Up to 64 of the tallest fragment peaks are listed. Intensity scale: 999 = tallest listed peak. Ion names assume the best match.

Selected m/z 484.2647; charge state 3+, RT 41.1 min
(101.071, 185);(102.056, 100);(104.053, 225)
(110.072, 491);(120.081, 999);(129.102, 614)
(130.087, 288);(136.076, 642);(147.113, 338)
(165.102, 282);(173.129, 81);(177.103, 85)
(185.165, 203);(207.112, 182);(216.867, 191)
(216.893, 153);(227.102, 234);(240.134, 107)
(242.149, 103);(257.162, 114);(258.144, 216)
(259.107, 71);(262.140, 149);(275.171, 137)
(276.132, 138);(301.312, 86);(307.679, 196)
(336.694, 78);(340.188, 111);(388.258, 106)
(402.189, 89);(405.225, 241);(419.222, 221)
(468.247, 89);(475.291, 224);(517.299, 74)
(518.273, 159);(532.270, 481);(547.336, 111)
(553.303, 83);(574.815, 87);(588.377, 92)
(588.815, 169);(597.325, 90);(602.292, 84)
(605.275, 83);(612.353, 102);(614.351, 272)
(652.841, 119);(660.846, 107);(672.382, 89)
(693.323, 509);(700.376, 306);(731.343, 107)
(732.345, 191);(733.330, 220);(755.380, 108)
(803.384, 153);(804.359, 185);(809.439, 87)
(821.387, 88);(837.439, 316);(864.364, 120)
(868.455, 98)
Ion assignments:
mz,ion
147.113,y1
275.171,y2
388.258,y3
517.299,y4
614.351,y5
307.679,y5 2+
553.303,b5
700.376,b6
837.439,b7
419.222,b7 2+
532.270,b9 2+
588.815,b10 2+
652.841,b11 2+
129.102,y1-H2O
130.087,y1-NH3
257.162,y2-H2O
258.144,y2-NH3
597.325,y5-NH3
672.382,a6
809.439,a7
340.188,internal PEI
468.247,internal PEIQ
101.071,imm(Q)
102.056,imm(E)
110.072,imm(H)
120.081,imm(F)
Candidates:
  GPREIFHPEIQK | 0.99
Elemental formula: C66H103N19O18
Theoretical neutral mass: 1449.7728 Da
Precursor mass error: -0.4 ppm
Bonds covered: 7 of 11
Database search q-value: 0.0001
Source protein: GTPase-activating Rap/Ran-GAP domain-like protein 3 (Garnl3, Q3V0G7)
Protein positions: 201-212
Order not fixed by the main ion series: G1-I5

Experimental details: Sample source (organism): Mus musculus. Experimental condition: strain: C57BL/10J; extract: SDS lysate, MED FASP LysC and trypsin digest. Protease for the digest: trypsin. The instrument in this experiment was Q Exactive HF; ions were fragmented by HCD.